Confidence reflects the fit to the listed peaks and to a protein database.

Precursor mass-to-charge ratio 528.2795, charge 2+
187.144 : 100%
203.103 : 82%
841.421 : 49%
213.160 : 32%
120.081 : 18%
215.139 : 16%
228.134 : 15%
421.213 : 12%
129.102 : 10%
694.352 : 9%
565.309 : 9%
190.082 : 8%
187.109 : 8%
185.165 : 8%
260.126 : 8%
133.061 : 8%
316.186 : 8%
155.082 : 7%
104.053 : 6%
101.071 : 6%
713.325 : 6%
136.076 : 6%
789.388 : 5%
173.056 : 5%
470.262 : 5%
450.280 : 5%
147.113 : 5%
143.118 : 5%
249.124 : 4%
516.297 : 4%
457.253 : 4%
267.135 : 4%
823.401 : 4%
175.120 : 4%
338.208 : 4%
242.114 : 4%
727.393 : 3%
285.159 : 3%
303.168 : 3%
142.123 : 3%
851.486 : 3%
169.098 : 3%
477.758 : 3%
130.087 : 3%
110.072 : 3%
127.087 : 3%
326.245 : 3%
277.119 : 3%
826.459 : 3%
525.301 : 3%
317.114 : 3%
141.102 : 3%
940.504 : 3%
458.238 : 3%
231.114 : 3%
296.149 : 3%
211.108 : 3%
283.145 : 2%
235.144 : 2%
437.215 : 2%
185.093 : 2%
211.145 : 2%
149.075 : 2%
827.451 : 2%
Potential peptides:
1. TIFEDRFK	high, 99%
Mods: none; Source protein: 60S ribosomal protein L27 (AXG93_2278s1100, A0A176WHH2); Order not fixed by the main ion series: R6-F7
Fragment matches: 147.11 -> y1 | 450.28 -> y3 | 565.31 -> y4 | 694.35 -> y5 | 841.42 -> y6 | 421.21 -> y6++ | 477.76 -> y7++ | 215.14 -> b2 | 129.10 -> y1-H2O | 130.09 -> y1-NH3 | 187.14 -> a2 | 249.12 -> int. FE-CO | 277.12 -> int. FE | 120.08 -> immonium F

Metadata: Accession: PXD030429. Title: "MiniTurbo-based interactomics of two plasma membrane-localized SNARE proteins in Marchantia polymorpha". The biological source of the sample is Marchantia polymorpha. Proteins were subjected to digestion with trypsin. Which instrument and fragmentation? Q Exactive and HCD.